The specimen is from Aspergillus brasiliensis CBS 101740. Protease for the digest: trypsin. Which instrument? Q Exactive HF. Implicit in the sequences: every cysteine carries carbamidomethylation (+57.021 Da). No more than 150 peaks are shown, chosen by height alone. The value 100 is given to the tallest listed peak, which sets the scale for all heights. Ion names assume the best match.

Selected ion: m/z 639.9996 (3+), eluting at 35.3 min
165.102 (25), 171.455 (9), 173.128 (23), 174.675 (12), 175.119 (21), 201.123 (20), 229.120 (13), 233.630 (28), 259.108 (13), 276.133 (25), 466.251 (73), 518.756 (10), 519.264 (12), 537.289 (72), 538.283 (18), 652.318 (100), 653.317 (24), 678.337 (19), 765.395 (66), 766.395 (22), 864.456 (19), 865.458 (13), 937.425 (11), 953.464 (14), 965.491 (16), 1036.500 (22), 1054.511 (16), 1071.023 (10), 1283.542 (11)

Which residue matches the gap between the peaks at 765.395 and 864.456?
Taking the difference yields 99.061, in agreement with valine (V), residue mass 99.068.

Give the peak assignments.
173.128 int(VT-CO), 175.119 y1, 201.123 int(VT), 229.120 int(EV), 233.630 y4(2+), 259.108 b2-NH3, 276.133 b2, 466.251 y4, 518.756 b9-H2O(2+), 537.289 y5, 652.318 y6, 653.317 y6 13C, 765.395 y7, 766.395 y7 13C, 864.456 y8, 865.458 y8 13C, 953.464 b8, 1036.500 b9-H2O, 1054.511 b9

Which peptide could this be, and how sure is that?
FQTGKYEVTVIDAPGHR
Reliability: confident
Close rivals: none

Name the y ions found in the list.
y1, y4, y5, y6, y7 and y8.